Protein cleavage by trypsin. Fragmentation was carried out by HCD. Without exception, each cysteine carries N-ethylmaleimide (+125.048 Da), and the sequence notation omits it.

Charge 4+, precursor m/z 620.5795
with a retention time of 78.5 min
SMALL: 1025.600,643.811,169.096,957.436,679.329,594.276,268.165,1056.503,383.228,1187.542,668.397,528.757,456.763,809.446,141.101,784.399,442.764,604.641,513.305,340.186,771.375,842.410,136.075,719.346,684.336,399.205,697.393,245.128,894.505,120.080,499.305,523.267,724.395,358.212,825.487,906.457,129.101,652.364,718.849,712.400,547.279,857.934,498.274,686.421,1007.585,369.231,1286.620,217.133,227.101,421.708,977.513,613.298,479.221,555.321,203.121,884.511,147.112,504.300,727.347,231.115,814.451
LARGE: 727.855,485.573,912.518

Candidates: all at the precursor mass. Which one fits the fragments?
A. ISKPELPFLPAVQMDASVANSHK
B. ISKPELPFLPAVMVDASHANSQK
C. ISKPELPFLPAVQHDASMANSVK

It is B, ISKPELPFLPAVMVDASHANSQK.

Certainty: 99%
Ions assigned: y1 (147.112), y5 (547.279), y6 (684.336), y7 (771.375), y8 (842.410), y8 2+ (421.708), y9 (957.436), y9 2+ (479.221), y10 (1056.503), y10 2+ (528.757), y11 (1187.542), y11 2+ (594.276), y12 (1286.620), y12 2+ (643.811), y13 2+ (679.329), y14 2+ (727.855), y14 3+ (485.573), y15 2+ (784.399), y15 3+ (523.267), y16 2+ (857.934), y17 2+ (906.457), y17 3+ (604.641), b6 (668.397), b7 2+ (383.228), b8 (912.518), b8 2+ (456.763), b9 (1025.600), b9 2+ (513.305), b13 2+ (712.400), y1-H2O (129.101), y14-H2O 2+ (718.849), y14-NH3 2+ (719.346), b8-H2O (894.505), b9-H2O (1007.585), b9-H2O 2+ (504.300), PA-CO internal (141.101), PA internal (169.096), VM-CO internal (203.121), PF-CO internal (217.133), PE internal (227.101), VM internal (231.115), PF internal (245.128), PAV internal (268.165), PEL internal (340.186), LPF internal (358.212), PAVM internal (399.205), PAVMV internal (498.274), PAVMVD internal (613.298), PELPFL internal (697.393), imm F (120.080)